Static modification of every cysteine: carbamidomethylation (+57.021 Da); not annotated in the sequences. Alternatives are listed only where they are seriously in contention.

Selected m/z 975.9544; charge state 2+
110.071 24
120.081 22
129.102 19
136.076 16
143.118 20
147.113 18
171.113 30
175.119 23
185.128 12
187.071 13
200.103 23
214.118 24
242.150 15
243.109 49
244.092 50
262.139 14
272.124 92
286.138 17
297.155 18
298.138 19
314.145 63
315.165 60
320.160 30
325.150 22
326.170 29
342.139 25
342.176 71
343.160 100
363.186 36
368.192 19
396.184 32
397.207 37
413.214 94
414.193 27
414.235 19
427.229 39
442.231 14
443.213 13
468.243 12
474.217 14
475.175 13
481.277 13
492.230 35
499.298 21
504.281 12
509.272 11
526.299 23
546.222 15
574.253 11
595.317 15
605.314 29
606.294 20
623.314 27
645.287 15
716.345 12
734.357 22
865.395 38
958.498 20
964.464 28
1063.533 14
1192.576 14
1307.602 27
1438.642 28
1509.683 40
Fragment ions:
129.102	a2
147.113	y1
242.150	internal-AVA
244.092	internal-GDA
262.139	y2
272.124	b3
286.138	internal-DAV
315.165	a4
325.150	b4-H2O
343.160	b4
363.186	y3
414.235	a5
442.231	b5
443.213	internal-DEVV
474.217	y4-H2O
492.230	y4
605.314	y5
716.345	y6-H2O
734.357	y6
865.395	y7
964.464	y8
1063.533	y9
1192.576	y10
1307.602	y11
1438.642	y12
1509.683	y13
Interpretation: VGDAVAMDEVVMEIETDK, 99%
Modifications: none | Mass error: -1.0 ppm | Intensity explained: 45% | Bond coverage: 15 of 17 | Measured neutral mass: 1949.894 Da

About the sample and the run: Species listed for the study: Spodoptera frugiperda and Trichoplusia ni. Recorded for this sample: strain: Sf21; material: cells; extract: tryptic peptides, high pH reversed-phase prefractionated; method: MaxQuant Andromeda peak list, HCD FTMS. Protein cleavage by trypsin. Processing: isotope clusters collapsed and converted to charge 1; other peaks left as measured.